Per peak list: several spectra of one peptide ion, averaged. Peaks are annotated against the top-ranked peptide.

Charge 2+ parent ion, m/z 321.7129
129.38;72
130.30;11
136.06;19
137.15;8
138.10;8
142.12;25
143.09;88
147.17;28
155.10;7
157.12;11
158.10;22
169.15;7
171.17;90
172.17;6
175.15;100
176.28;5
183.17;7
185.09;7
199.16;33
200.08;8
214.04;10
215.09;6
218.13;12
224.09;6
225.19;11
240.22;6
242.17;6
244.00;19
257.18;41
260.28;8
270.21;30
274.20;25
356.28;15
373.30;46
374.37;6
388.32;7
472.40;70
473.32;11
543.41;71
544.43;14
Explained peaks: 260.28 (y3 +GAL), 373.30 (y4 +L), 472.40 (y5 +V), 171.17 (b2 +LG), 270.21 (b3 +V), 185.09 (y2-H2O), 143.09 (a2), 374.37 (y4 iso1), 473.32 (y5 iso1)
Candidate sequences:
1. LGVLGAL (likely, 75%)

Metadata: Sample origin: Zea mays. Peptides were fragmented with HCD. Expect fragment mass errors of up to 0.5 m/z.